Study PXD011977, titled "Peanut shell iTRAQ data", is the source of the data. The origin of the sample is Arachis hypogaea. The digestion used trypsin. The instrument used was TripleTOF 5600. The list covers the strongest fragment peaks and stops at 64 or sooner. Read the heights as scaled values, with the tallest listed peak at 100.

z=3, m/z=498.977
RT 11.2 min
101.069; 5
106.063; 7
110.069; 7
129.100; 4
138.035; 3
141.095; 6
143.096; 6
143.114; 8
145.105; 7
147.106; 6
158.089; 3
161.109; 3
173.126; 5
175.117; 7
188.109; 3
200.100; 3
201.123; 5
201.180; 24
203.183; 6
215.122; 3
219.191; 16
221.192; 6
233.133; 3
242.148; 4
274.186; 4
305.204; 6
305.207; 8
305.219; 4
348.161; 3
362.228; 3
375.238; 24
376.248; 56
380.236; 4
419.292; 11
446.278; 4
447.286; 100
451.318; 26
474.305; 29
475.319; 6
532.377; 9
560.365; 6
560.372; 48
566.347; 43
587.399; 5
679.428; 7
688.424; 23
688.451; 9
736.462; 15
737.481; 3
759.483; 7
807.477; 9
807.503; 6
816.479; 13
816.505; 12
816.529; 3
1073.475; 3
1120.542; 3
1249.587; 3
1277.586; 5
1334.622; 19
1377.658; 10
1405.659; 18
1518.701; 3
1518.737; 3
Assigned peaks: {"b2": 447.286, "b1": 376.248, "b3": 560.372, "y2": 566.347, "y1": 451.318, "b4": 688.424, "y4": 736.462, "b6": 816.479, "a2": 419.292, "a3": 532.377, "y5": 807.477, "y3": 679.428, "Q immonium": 101.069, "int(IQ)": 242.148}
Candidate: [iTRAQ8plex]-AAIQAGIDK[iTRAQ8plex]
Estimated confidence: 0.99
Elemental formula: C52[13C]14H115N17[15N]2O19; Calculated mass: 1493.9027 Da; Explained intensity: 51%; Backbone bonds with an ion: 8 of 8; Stretches of unproven order: none